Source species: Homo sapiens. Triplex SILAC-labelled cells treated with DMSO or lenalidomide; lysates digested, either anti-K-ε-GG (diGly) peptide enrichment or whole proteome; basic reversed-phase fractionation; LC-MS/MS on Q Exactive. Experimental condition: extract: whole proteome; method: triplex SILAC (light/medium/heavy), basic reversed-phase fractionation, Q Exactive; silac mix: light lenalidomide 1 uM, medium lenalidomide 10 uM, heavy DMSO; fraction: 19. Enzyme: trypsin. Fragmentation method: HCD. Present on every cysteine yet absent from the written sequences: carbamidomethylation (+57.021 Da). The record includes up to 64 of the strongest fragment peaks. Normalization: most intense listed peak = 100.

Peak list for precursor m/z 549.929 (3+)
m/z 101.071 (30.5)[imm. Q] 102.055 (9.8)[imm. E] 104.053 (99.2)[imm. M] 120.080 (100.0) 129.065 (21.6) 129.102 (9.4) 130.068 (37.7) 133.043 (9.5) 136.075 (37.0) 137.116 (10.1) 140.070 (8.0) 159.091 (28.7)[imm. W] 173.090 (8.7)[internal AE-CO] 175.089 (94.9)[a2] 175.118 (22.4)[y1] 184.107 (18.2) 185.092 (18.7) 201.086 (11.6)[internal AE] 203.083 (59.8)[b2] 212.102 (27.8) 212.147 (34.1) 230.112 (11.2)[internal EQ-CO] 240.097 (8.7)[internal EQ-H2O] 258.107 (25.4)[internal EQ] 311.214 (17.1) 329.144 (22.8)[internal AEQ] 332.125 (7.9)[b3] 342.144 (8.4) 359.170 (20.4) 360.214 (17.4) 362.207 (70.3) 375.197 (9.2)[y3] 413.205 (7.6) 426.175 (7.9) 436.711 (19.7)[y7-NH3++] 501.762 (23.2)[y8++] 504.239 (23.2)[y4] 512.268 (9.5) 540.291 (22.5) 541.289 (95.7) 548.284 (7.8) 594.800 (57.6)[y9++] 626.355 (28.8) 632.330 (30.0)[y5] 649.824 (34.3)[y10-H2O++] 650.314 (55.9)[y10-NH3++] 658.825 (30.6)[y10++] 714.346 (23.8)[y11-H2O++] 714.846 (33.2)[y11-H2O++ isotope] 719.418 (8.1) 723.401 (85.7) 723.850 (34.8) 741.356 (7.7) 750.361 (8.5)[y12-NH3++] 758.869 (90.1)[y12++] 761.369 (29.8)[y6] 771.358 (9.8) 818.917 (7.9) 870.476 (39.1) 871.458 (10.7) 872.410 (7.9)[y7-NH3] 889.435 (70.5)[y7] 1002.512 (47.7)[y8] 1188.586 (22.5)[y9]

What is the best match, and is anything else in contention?
MAEQWLQEKEAER (very strong)